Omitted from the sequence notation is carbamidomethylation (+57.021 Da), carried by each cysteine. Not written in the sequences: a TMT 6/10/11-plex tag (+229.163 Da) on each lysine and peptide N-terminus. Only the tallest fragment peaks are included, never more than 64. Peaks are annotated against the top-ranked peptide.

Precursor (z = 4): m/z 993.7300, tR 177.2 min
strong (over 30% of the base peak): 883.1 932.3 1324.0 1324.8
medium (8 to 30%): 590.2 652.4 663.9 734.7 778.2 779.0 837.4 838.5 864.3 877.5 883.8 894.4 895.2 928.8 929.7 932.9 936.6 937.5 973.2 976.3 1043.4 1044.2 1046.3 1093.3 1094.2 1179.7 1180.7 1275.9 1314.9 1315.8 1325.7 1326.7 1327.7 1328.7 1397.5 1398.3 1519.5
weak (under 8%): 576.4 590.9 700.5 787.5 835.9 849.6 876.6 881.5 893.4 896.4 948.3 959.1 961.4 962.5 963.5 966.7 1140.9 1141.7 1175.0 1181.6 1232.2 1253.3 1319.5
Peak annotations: y_6 = 849.6; y_12^2+ = 734.7; y_13^2+ +S = 778.2; y_15^2+ +GD = 864.3; y_16^2+ +E = 928.8; y_18^2+ +TE = 1043.4; y_19^2+ +V = 1093.3; y_20^2+ +Y = 1175.0; y_23^2+ +PSN = 1324.0; y_23^3+ = 883.1; y_24^2+ +F = 1397.5; y_24^3+ = 932.3; b_4 = 652.4; b_6 +GQ = 837.4; b_7 +V = 936.6; b_9 +GW = 1179.7; b_10 +F = 1326.7; b_21^2+ = 1253.3; y_23-H2O^2+ = 1314.9; b_6 M+1 = 838.5; b_7 M+1 = 937.5; b_10 M+1 = 1327.7
Top hit: GSYN[+0.9840]GQVGWFPSNYVTEEGDSPLGDHVGSLSEK
Probability: 80%
Other contenders: another sequence or form (20%)

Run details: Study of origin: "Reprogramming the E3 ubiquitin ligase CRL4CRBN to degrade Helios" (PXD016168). The specimen is from Homo sapiens. Conditions of this sample: run type: fraction series; strain: Jurkat; material: cells; health: T-cell acute lymphoblastic leukemia cell line; time: 4 hours; tmt channels: vehicle (DMSO) x3, ALV1 1 µM, ALV2 1 µM; fraction: 23. Peptides were produced with trypsin as the protease. Tandem mass spectra were obtained on Orbitrap Fusion Lumos by means of CID fragmentation. Low-resolution MS/MS; allow 0.5 m/z on fragment masses.